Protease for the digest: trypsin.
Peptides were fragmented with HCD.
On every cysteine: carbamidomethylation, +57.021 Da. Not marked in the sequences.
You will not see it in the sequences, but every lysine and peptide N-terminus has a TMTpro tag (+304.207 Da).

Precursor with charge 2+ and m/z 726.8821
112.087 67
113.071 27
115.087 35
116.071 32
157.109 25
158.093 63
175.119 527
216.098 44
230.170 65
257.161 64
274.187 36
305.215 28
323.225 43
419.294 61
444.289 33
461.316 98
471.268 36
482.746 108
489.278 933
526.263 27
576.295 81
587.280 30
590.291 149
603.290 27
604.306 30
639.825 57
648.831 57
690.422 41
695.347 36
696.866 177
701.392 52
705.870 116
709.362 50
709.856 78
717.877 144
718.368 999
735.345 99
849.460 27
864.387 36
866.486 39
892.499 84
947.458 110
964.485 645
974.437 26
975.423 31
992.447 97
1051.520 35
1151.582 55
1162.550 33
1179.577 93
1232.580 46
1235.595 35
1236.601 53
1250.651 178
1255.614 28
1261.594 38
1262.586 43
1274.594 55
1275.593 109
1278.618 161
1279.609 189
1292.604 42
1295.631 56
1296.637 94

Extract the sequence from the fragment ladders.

For the precursor at m/z 726.8821 in charge state 2+, the neutral mass is 1451.750 Da.

y ions: C-terminus first, starting mass water plus a proton (19.018):
y1 175.119: +156.101 = R
y2 274.187: +99.068 = V
y4 489.278: +215.091 = tentatively N + T, or Q + S, order unknown
y5 604.306: +115.028 = D
y6 735.345: +131.039 = M
y7 864.387: +129.042 = E
y8 992.447: +128.060 = Q
From the end of the y ladder to the whole peptide (MH+): 460.31 = R with the terminal +304.21

Here is the b series, read from the N-terminus and starting from a proton (1.007):
b1 461.316: +460.309 = R with the terminal +304.21
b ion 849.460: +388.144 = an open gap
b ion 964.485: +115.025 = D
b ion 1051.520: +87.035 = S
b ion 1179.577: +128.057 = Q
Remaining mass between the last b ion and MH+ - H2O: 255.17 = tentatively R + V, order unknown

The match is the peptide RQEMDSQVR. Its calculated mass is 1451.748 Da.

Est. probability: 0.99
Peak annotations:
  112.087 imm. R-NH3
  157.109 y1-H2O
  158.093 y1-NH3
  175.119 y1
  216.098 SQ internal
  257.161 y2-NH3
  274.187 y2
  305.215 cleaved tag
  461.316 b1
  471.268 y4-H2O
  482.746 b5++
  489.278 y4
  526.263 b6++
  587.280 y5-NH3
  590.291 b7++
  604.306 y5
  639.825 b8++
  690.422 a3
  701.392 b3-NH3
  717.877 p-H2O++
  718.368 p-NH3++
  735.345 y6
  849.460 b4
  864.387 y7
  947.458 b5-NH3
  964.485 b5
  974.437 y8-H2O
  975.423 y8-NH3
  992.447 y8
  1051.520 b6
  1151.582 a7
  1162.550 b7-NH3
  1179.577 b7